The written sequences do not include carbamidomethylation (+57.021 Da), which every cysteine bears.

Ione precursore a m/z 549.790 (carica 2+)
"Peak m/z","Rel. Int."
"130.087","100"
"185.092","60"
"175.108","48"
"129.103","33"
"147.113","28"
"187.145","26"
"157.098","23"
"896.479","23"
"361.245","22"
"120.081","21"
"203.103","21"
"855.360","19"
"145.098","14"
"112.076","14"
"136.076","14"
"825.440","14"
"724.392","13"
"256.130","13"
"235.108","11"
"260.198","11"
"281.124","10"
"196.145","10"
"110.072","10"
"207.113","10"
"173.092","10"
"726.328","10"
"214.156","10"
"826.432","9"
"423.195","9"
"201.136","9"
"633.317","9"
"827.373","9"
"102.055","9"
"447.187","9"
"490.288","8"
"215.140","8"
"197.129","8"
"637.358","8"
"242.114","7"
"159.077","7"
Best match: TTATSFETLK
Probability: 0.99
Monoisotopic mass: 1097.5605 Da | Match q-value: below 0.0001
Peak annotations: {"102.055": "imm E", "120.081": "imm F", "129.103": "y1-H2O", "130.087": "y1-NH3", "145.098": "internal TA-CO", "147.113": "y1", "173.092": "internal TA", "175.108": "a2", "185.092": "b2-H2O", "187.145": "internal TL-CO", "197.129": "internal TL-H2O", "203.103": "b2", "207.113": "internal SF-CO", "215.140": "internal TL", "235.108": "internal SF", "256.130": "b3-H2O", "260.198": "y2", "361.245": "y3", "490.288": "y4", "637.358": "y5", "724.392": "y6", "825.440": "y7", "896.479": "y8"}

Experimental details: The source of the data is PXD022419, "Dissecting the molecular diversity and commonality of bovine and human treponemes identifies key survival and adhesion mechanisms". Conditions of this sample: material: cell pellet. Proteolysis: trypsin. Acquired on Q Exactive.